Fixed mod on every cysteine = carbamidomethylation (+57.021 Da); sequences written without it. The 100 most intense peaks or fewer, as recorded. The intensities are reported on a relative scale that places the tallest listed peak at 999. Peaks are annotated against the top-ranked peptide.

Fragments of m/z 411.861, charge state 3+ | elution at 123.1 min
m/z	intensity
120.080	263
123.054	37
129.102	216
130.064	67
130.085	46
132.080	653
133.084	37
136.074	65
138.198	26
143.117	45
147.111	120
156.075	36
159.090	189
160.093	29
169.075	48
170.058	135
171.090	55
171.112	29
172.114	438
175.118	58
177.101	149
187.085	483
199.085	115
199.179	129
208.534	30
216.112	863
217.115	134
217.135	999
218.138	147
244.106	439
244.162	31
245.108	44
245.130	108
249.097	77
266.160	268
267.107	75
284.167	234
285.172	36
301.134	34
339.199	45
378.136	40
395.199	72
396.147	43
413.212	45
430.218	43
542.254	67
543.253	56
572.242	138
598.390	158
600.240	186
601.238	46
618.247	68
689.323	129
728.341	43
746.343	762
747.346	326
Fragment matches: 120.080 = immonium F, 129.102 = y(1)-H2O, 130.085 = y(1)-NH3, 147.111 = y(1), 159.090 = immonium W, 160.093 = immonium W M+1, 216.112 = a(2), 217.115 = a(2) M+1, 244.106 = b(2), 245.108 = b(2) M+1, 266.160 = y(2)-H2O, 284.167 = y(2), 285.172 = y(2) M+1, 378.136 = internal EEH-H2O, 395.199 = y(3)-H2O, 396.147 = internal EEH, 430.218 = y(7)^2, 542.254 = y(4), 689.323 = y(5), 728.341 = y(6)-H2O, 746.343 = y(6), 747.346 = y(6) M+1
Top candidate: GWMIGFEEHK
Estimated confidence: high, 99%
Modified residues: none
Molecular formula: C57H80N14O15S
Calculated mass: 1232.5648 Da
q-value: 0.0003
Protein's organism: Homo sapiens

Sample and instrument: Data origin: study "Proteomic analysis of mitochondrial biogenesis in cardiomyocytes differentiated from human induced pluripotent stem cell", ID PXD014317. Organisms in this study: Homo sapiens and Mus musculus. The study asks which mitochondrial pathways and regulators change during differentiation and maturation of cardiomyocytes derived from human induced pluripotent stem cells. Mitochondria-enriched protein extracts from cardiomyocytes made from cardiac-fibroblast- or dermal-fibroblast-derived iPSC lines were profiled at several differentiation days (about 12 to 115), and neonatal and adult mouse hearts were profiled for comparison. Conditions of this sample: material: iPSC-derived cardiomyocytes; time: day 115 of differentiation; extract: mitochondria-enriched protein extract. Protease: trypsin. What were the spectra measured on? Q Exactive.